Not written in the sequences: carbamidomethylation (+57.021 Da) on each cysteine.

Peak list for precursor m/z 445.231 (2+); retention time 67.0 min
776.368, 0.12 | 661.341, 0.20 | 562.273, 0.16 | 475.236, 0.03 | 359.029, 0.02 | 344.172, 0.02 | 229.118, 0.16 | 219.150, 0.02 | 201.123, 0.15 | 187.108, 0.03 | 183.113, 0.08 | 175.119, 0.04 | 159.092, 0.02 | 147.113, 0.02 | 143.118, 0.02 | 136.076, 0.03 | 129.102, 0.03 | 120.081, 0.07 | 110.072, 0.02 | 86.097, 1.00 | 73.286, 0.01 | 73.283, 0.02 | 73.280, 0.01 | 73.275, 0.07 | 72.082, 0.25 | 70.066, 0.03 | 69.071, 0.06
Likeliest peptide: IDVSNWR
Est. probability: 99%
Other contenders: none close
Mods: none
Formula: C39H60N12O12
Cleavages seen: 5 of 6
Residues whose order the peaks leave open: N5-W6
Marked peaks: 72.082 imm(V) | 86.097 imm(L/I) | 159.092 imm(W) | 175.119 y1+ | 187.108 internal-VS | 201.123 a2+ | 229.118 b2+ | 344.172 y2-NH3+ | 475.236 y3+ | 562.273 y4+ | 661.341 y5+ | 776.368 y6+

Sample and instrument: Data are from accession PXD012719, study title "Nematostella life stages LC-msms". Origin (species): Nematostella vectensis. The protease used was trypsin. MS/MS on Q Exactive, fragmentation by HCD.